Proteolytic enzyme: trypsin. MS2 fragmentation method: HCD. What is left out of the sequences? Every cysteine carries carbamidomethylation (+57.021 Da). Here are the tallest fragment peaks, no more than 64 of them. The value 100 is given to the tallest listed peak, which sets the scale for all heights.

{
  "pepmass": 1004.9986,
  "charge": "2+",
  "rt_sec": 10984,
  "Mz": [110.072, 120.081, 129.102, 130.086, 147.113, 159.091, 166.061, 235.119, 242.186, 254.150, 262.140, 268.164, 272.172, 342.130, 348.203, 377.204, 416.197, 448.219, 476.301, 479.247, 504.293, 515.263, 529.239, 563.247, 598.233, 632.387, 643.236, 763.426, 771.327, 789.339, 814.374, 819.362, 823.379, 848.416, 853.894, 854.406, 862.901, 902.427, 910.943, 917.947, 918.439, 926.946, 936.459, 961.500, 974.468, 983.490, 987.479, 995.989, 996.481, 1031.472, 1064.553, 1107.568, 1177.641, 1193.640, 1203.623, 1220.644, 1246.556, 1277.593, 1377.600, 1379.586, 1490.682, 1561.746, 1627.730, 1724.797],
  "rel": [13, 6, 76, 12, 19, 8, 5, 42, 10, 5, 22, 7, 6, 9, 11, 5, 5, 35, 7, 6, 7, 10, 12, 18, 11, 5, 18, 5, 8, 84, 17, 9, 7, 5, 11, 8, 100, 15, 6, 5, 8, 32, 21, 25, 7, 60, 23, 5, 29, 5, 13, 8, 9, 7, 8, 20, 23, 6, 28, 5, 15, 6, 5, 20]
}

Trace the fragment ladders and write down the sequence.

The 2+ precursor at m/z 1004.9986 corresponds to a neutral mass of 2007.983 Da.

Beginning at water plus a proton (19.018), read the y ions from the C-terminus:
y1 147.113: +128.095 = K
y2 262.140: +115.027 = D
y3 448.219: +186.079 = W
y4 563.247: +115.028 = D
y6 789.339: +226.092 = a gap (could be E + P, in either order)
y7 902.427: +113.088 = L/I
y8 1031.472: +129.045 = E
y10 1246.556: +215.084 = a gap (could be N + T, or Q + S, in either order)
y11 1377.600: +131.044 = M
y12 1490.682: +113.082 = L/I
y13 1627.730: +137.048 = H
y14 1724.797: +97.067 = P
Remaining mass between the last y ion and MH+: 284.19 = a gap (could be K + R, in either order)

From a start of one proton (1.007), the b ions read from the N-terminal end:
b ion 632.387: +631.380 = a gap, left open
b ion 763.426: +131.039 = M
b ion 1107.568: +344.142 = a gap, left open
b ion 1220.644: +113.076 = L/I

Partial sequence: (284.19 Da)PHLM(215.084 Da)EL(226.092 Da)DWDK. L stands for leucine or isoleucine, which have the same mass.

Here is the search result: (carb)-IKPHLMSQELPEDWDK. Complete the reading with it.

(carb)-IK weighs 284.185, for the gap of 284.19.
SQ weighs 215.091, for the gap of 215.084.
PE weighs 226.095, for the gap of 226.092.
The whole peptide comes to 2007.972 Da, against 2007.983 measured.

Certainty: 99%
Matched peaks: 110.072: imm(H) | 129.102: a1 | 130.086: y1-NH3 | 147.113: y1 | 159.091: imm(W) | 235.119: internal-PH | 262.140: y2 | 268.164: b2-NH3 | 342.130: internal-PED | 348.203: internal-PHL | 448.219: y3 | 476.301: internal-KPHL | 479.247: internal-PHLM | 563.247: y4 | 632.387: b5 | 643.236: internal-PEDWD | 763.426: b6 | 771.327: y6-H2O | 789.339: y6 | 814.374: y13²⁺ | 853.894: y14-H2O²⁺ | 862.901: y14²⁺ | 902.427: y7 | 917.947: y15-H2O²⁺ | 918.439: y15-NH3²⁺ | 926.946: y15²⁺ | 961.500: b8-NH3 | 995.989: p-H2O²⁺ | 996.481: p-NH3²⁺ | 1031.472: y8 | 1107.568: b9 | 1203.623: b10-NH3 | 1220.644: b10 | 1246.556: y10 | 1377.600: y11 | 1490.682: y12 | 1627.730: y13 | 1724.797: y14